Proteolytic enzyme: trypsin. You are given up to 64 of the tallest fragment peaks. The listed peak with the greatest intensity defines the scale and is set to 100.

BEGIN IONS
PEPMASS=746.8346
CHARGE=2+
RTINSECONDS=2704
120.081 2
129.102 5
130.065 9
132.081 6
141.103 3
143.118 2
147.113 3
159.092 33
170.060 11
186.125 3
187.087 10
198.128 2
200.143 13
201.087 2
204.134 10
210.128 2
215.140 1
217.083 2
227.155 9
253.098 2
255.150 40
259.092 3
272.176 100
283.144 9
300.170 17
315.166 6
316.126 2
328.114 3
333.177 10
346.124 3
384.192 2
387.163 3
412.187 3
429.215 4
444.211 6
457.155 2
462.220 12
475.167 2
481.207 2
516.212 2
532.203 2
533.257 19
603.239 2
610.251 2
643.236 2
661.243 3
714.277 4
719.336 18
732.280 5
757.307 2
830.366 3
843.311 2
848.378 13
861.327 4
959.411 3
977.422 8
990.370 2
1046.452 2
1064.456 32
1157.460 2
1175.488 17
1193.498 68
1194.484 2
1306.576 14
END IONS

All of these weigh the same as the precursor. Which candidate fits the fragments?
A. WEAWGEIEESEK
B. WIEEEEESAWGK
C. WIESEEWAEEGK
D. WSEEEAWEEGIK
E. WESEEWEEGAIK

C, peptide WIESEEWAEEGK. Matched b and y ions by option: 4 for A, 7 for B, 13 for C, 5 for D and 5 for E.

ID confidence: 99%
Annotation: y1-18 at 129.102, y1 at 147.113, imm. W at 159.092, y2-18 at 186.125, int. AE at 201.087, y2 at 204.134, int. ES at 217.083, int. EE at 259.092, a2 at 272.176, b2 at 300.170, y3-18 at 315.166, int. ESE-18 at 328.114, y3 at 333.177, int. ESE at 346.124, b3 at 429.215, y4-18 at 444.211, y4 at 462.220, int. ESEE at 475.167, int. EEWA at 516.212, int. SEEW at 532.203, y5 at 533.257, y6 at 719.336, y7-18 at 830.366, y7 at 848.378, y8-18 at 959.411, y8 at 977.422, y9-18 at 1046.452, y9 at 1064.456, y10-18 at 1175.488, y10 at 1193.498, y11 at 1306.576